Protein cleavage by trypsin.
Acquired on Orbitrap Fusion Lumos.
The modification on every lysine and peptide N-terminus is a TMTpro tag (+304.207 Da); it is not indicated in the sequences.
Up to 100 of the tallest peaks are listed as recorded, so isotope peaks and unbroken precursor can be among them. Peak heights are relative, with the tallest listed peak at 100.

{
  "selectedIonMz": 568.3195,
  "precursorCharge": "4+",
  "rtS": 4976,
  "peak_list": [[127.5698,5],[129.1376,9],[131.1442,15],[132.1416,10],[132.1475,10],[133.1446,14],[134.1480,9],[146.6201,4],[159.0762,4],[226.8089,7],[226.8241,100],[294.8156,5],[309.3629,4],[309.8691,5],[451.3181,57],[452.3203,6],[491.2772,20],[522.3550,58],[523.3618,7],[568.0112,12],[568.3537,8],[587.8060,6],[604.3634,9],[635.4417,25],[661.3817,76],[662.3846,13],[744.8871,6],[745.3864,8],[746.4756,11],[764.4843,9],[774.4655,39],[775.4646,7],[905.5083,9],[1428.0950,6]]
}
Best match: GELGIMGTELNSELAK
Estimated confidence: 99%
Other possibilities: none in contention
Modifications: only the fixed ones | Monoisotopic mass: 2269.2485 Da | Precursor mass error: +0.2 ppm | Matched intensity: 70% | Backbone bonds with an ion: 9 of 15 | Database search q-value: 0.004 | Precursor neutral mass: 2269.249 Da | Residues whose order the peaks leave open: G1-E2, G7-S12
Fragment ions:
y1: 451.3181
y2: 522.3550
y3: 635.4417
y4: 764.4843
b2: 491.2772
b3: 604.3634
b4: 661.3817
b5: 774.4655
b6: 905.5083
y4-H2O: 746.4756
internal-GT: 159.0762
reporter ion: 129.1376
reporter ion: 131.1442
reporter ion: 132.1416
reporter ion: 132.1475
reporter ion: 133.1446
reporter ion: 134.1480
y1 isotope: 452.3203
y2 isotope: 523.3618
b4 isotope: 662.3846
b5 isotope: 775.4646